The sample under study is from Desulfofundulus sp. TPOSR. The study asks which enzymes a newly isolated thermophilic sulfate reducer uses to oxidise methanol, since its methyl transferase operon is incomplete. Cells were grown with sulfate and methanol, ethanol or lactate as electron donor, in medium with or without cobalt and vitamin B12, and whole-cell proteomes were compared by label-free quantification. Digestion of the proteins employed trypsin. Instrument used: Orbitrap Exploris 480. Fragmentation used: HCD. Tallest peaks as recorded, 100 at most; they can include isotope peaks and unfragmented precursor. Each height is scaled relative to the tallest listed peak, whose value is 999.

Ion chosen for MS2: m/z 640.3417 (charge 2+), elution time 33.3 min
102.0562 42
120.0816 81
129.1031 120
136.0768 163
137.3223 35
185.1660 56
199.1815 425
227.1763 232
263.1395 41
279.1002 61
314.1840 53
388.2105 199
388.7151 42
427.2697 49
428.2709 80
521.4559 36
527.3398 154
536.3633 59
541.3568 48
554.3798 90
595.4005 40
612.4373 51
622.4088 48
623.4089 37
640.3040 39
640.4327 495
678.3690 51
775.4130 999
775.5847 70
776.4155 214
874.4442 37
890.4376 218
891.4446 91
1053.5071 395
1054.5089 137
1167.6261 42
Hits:
1. LLYDPEFNIR, fairly confident
Mods: none; Formula: C60H90N14O17; Theoretical neutral mass: 1278.6608 Da; Precursor error: +6.3 ppm; Intensity explained: 66%; Cleavages seen: 3 of 9; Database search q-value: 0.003; Order not shown by the fragments: P5-R10
Fragment ions: y6 (775.4130); y6^2+ (388.2105); y7 (890.4376); y8 (1053.5071); b2 (227.1763); a2 (199.1815); YD internal (279.1002); Imm-E (102.0562); Imm-F (120.0816); Imm-Y (136.0768); y6^2+ isotope (388.7151); y6 isotope (776.4155); y7 isotope (891.4446); y8 isotope (1054.5089)